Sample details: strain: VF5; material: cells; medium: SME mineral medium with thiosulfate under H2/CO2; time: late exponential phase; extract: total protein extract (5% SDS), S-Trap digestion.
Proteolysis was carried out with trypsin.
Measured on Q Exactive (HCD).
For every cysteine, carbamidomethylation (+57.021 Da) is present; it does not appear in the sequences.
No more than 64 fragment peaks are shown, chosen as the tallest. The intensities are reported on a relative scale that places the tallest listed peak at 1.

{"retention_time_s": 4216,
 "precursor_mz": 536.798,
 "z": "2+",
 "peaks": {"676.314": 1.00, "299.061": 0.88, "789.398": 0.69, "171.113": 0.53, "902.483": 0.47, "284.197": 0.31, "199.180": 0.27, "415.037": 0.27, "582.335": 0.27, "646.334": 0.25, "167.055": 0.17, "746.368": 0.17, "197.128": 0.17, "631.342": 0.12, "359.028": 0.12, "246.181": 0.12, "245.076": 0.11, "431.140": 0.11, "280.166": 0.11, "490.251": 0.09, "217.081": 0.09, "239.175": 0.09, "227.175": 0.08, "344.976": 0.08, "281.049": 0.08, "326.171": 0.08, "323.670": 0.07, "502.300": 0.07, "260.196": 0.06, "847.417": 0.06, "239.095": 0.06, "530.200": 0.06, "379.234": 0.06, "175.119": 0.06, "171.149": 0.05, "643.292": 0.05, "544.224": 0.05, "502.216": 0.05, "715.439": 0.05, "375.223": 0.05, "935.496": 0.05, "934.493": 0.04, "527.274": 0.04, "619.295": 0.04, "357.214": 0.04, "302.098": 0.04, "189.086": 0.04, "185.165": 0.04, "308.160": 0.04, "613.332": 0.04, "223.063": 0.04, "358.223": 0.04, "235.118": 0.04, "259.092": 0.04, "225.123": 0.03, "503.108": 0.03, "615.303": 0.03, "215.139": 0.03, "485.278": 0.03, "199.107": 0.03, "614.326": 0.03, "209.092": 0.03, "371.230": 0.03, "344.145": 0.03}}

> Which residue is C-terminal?
Lysine, K.

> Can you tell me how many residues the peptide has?
It contains 10 residues.

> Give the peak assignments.
mz,ion
246.18,y2
375.22,y3
490.25,y4
619.30,y5
676.31,y6
789.40,y7
902.48,y8
171.11,b2
284.20,b3
357.21,y3-H2O
302.10,internal GED
344.15,internal DEV
431.14,internal GEDE

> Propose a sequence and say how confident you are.
AVIIGEDEVK, 0.99

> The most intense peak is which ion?
The ion at m/z 676.314 is y6, corresponding to the last 6 residues (GEDEVK), charge 1+.

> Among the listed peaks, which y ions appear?
y2, y3, y4, y5, y6, y7 and y8.